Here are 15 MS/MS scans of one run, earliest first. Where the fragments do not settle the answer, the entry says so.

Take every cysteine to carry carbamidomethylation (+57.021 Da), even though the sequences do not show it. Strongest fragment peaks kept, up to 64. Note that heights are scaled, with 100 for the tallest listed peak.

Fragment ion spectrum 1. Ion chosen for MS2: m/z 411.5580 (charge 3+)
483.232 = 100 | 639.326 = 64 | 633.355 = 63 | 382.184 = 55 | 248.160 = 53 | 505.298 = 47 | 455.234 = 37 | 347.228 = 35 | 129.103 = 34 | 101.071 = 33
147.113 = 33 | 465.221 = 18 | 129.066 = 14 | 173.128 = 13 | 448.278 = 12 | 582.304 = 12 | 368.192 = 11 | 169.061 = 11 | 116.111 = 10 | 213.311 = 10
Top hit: EGGRTVGAGTVTK
ID confidence: 99%
Precursor mass error: +0.1 ppm; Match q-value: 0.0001; Neutral mass: 1231.652 Da
Explained peaks: y1 147.113, y2 248.160, y3 347.228, y4 448.278, y5 505.298, y7 633.355, y1-H2O 129.103, b2-H2O 169.061, b4-H2O 382.184, b5-H2O 483.232, b6-H2O 582.304, b7-H2O 639.326, internal GA-CO 101.071, internal GA 129.066

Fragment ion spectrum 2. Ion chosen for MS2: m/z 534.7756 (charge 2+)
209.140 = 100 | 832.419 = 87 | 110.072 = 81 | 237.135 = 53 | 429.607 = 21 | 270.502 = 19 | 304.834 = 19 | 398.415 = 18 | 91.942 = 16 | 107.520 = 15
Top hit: HVTNEAIER
ID confidence: 60%
Neutral mass: 1067.537 Da
Explained peaks: y7 832.419, b2 237.135, a2 209.140, immonium H 110.072

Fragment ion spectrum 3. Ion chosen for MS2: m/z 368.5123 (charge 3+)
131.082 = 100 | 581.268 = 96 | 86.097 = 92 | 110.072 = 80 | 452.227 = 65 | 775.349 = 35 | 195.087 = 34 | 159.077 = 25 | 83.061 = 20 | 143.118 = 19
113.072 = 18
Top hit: ASGLGHEGGYR
ID confidence: 90%
Precursor mass error: -0.5 ppm; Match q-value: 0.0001; Neutral mass: 1102.515 Da
Explained peaks: y4 452.227, y5 581.268, y7 775.349, b2 159.077, a2 131.082, internal GH 195.087, immonium L/I 86.097, immonium H 110.072

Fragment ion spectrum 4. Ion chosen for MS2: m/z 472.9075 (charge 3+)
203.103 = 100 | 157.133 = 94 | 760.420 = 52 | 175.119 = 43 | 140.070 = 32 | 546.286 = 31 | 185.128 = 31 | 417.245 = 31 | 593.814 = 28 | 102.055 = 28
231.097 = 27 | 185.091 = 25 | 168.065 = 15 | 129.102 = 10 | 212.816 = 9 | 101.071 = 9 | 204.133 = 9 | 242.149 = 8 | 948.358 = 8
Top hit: TEEQRQVEIER
ID confidence: 90%
Precursor mass error: +0.1 ppm; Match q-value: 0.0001; Neutral mass: 1415.701 Da
Explained peaks: y1 175.119, y3 417.245, y4 546.286, y9^2+ 593.814, b2 231.097, a2 203.103, immonium Q 101.071, immonium E 102.055

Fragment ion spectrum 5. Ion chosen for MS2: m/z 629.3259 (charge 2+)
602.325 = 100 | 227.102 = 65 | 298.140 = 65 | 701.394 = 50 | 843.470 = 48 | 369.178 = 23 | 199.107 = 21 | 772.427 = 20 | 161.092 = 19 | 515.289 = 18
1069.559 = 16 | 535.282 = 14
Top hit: STPEAAVSTAPAR
ID confidence: 99%
Precursor mass error: +0.9 ppm; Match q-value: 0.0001; Neutral mass: 1256.637 Da
Explained peaks: y5 515.289, y6 602.325, y7 701.394, y8 772.427, y9 843.470, y11 1069.559, y11^2+ 535.282, a2 161.092, internal TP 199.107, internal PE 227.102, internal PEA 298.140, internal PEAA 369.178

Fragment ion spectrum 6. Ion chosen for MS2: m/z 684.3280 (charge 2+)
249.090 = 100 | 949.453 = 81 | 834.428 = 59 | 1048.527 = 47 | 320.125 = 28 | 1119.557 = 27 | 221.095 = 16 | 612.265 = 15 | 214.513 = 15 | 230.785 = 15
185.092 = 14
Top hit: M[+15.9949]TAVDGTETISAR
ID confidence: 90%
Precursor mass error: +1.2 ppm; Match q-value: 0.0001; Neutral mass: 1366.641 Da
Explained peaks: y8 834.428, y9 949.453, y10 1048.527, y11 1119.557, b2 249.090, b3 320.125, b2-CH4SO 185.092, a2 221.095

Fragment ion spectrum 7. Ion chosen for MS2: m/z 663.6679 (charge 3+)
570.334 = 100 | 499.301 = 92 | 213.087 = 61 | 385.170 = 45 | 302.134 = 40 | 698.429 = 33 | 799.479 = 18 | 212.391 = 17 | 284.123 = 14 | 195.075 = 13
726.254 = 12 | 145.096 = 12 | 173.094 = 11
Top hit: [+42.0106]-STATLSKDDNDTKAPLGGR
ID confidence: 90%
Precursor mass error: +0.4 ppm; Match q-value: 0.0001; Neutral mass: 1987.982 Da
Explained peaks: y5 499.301, y6 570.334, y7 698.429, y8 799.479, b3 302.134, b2-H2O 213.087, b3-H2O 284.123, b4-H2O 385.170, internal TA-CO 145.096, internal TA 173.094

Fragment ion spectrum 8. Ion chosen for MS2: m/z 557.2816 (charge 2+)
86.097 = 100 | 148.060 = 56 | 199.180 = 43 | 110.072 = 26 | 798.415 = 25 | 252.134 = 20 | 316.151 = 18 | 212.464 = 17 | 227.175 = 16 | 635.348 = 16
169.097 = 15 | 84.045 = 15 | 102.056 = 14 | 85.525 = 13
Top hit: LLAAHEYPAE
ID confidence: 90%
Precursor mass error: -1.4 ppm; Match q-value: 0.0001; Neutral mass: 1112.549 Da
Explained peaks: y1 148.060, y3 316.151, b2 227.175, b6 635.348, b7 798.415, a2 199.180, internal PA 169.097, immonium E-H2O 84.045, immonium L/I 86.097, immonium E 102.056, immonium H 110.072

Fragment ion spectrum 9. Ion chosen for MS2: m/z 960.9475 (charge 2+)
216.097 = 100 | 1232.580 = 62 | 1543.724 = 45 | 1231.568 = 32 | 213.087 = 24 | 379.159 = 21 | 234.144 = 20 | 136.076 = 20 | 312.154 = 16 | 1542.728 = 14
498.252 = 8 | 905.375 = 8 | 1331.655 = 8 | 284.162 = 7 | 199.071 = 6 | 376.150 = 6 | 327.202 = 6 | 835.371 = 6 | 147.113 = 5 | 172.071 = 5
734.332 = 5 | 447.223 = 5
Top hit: TNYPDVPTKEYDTYSK
ID confidence: 90%
Precursor mass error: +0.8 ppm; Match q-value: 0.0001; Neutral mass: 1919.880 Da
Explained peaks: y1 147.113, y2 234.144, y4 498.252, y7 905.375, y10 1231.568, y13 1542.728, b2 216.097, b3 379.159, b2-NH3 199.071, b14-H2O^2+ 835.371, internal PD 213.087, internal PDV 312.154, internal PTK 327.202, internal YPD 376.150, internal PTKEYD 734.332, immonium Y 136.076

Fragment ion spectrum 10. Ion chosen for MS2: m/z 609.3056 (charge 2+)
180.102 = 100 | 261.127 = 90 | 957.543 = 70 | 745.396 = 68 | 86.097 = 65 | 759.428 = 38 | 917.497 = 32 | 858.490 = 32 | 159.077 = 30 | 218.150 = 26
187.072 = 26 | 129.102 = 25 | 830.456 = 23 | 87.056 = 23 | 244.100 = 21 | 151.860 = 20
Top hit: DANSALDEAIAK
ID confidence: 90%
Precursor mass error: +2.5 ppm; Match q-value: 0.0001; Neutral mass: 1216.597 Da
Explained peaks: y2 218.150, y7 759.428, y8 830.456, y9 917.497, b2 187.072, y1-H2O 129.102, a2 159.077, immonium L/I 86.097, immonium N 87.056

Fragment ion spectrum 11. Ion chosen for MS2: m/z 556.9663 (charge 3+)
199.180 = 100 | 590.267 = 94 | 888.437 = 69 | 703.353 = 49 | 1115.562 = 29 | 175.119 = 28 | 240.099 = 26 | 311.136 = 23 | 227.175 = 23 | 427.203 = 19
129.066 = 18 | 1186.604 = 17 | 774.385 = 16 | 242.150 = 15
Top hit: ILQQAGAVNAIYHDR
ID confidence: 99%
Precursor mass error: +1.6 ppm; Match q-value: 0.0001; Neutral mass: 1667.877 Da
Explained peaks: y1 175.119, y3 427.203, y4 590.267, y5 703.353, y6 774.385, y7 888.437, y10 1115.562, y11 1186.604, b2 227.175, a2 199.180, internal AG 129.066, internal LQ 242.150

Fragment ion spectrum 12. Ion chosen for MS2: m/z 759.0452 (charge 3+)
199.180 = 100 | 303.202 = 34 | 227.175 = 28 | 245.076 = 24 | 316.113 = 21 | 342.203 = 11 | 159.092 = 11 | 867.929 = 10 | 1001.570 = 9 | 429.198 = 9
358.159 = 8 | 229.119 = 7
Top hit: LLDEAGWTEGSDGIREKDGVK
ID confidence: 60%
Neutral mass: 2274.114 Da
Explained peaks: y3 303.202, y9 1001.570, b2 227.175, b3 342.203, a2 199.180, internal LD 229.119, internal DE 245.076, internal DEA 316.113, internal LDE 358.159, internal LDEA 429.198, immonium W 159.092

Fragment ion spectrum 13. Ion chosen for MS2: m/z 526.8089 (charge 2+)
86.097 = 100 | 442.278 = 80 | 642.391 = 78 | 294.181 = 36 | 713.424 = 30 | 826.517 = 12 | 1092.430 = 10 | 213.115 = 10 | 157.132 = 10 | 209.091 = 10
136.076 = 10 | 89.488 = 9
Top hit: EPLASLPVAR
ID confidence: 90%
Precursor mass error: +0.6 ppm; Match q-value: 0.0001; Neutral mass: 1051.603 Da
Explained peaks: y4 442.278, y6 642.391, y7 713.424, y8 826.517, b2-H2O 209.091, immonium L/I 86.097

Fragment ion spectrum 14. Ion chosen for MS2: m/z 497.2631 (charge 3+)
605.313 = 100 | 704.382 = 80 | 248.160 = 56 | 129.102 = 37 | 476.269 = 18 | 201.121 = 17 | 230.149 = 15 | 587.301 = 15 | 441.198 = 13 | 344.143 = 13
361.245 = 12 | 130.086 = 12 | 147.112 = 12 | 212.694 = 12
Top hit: DSKVIDGAVEDLTK
ID confidence: 90%
Precursor mass error: +0.2 ppm; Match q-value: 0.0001; Neutral mass: 1488.767 Da
Explained peaks: y1 147.112, y2 248.160, y3 361.245, y4 476.269, y5 605.313, y6 704.382, y1-H2O 129.102, y1-NH3 130.086, y2-H2O 230.149, y5-H2O 587.301, internal VED 344.143

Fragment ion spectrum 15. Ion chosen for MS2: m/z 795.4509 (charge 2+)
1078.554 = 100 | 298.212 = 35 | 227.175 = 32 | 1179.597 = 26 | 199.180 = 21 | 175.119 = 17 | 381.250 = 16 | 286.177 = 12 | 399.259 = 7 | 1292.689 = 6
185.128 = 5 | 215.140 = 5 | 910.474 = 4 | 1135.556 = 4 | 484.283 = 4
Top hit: LLALTPATYTGIAER
ID confidence: 90%
Precursor mass error: +3.0 ppm; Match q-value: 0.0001; Neutral mass: 1588.887 Da
Explained peaks: y1 175.119, y8 910.474, y10 1078.554, y11 1179.597, y12 1292.689, b2 227.175, b3 298.212, a2 199.180, internal LA 185.128, internal LT 215.140, internal ALT 286.177, internal LALT 399.259

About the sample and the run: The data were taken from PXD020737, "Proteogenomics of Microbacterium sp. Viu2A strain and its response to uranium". The specimen is from Microbacterium sp. Proteolysis: trypsin. The experiment used Q Exactive HF as its mass spectrometer.